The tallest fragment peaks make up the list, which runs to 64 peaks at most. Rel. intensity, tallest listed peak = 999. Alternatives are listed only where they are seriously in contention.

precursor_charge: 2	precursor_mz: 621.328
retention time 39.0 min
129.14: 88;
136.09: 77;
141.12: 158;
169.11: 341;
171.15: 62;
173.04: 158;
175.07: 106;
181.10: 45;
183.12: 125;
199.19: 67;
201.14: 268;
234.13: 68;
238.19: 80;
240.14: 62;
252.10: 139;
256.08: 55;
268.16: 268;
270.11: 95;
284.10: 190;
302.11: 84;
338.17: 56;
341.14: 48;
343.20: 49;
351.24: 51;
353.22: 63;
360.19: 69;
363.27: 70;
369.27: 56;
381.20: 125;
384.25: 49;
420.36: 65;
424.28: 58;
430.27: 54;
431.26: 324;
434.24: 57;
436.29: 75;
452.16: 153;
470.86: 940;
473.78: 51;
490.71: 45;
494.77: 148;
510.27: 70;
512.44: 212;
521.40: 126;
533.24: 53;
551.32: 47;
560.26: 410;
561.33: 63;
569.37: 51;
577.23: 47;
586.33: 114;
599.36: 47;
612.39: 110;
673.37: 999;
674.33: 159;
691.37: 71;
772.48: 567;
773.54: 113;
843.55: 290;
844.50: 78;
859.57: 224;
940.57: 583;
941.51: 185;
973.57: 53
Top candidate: EATPAVLEANAR - high
Modifications: none
Bond coverage: 9 of 11
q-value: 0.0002
From protein: Gamma-glutamyl phosphate reductase (proA, A0ABU5LLV0)
Neutral mass: 1240.641 Da
Residues whose order the peaks leave open: E1-A2, N10-A11
Annotation: 173.04 (a2), 175.07 (y1), 183.12 (b2-H2O), 201.14 (b2), 284.10 (b3-H2O), 302.11 (b3), 343.20 (y3-NH3), 360.19 (y3), 381.20 (b4-H2O), 431.26 (y4), 452.16 (b5-H2O), 470.86 (y9²⁺), 512.44 (y10-H2O²⁺), 521.40 (y10²⁺), 551.32 (b6-H2O), 560.26 (y5), 561.33 (y5 isotope), 569.37 (b6), 612.39 (precursor-H2O²⁺), 673.37 (y6), 674.33 (y6 isotope), 772.48 (y7), 773.54 (y7 isotope), 843.55 (y8), 844.50 (y8 isotope), 940.57 (y9), 941.51 (y9 isotope)

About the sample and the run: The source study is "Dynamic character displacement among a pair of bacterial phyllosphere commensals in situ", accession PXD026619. The study covers Rhizobium sp. Leaf68 and Sphingomonas sp. Leaf257. Protease: trypsin. Note that the data were acquired on Orbitrap Fusion with HCD fragmentation. MS2 resolution: low (0.5 m/z tolerance).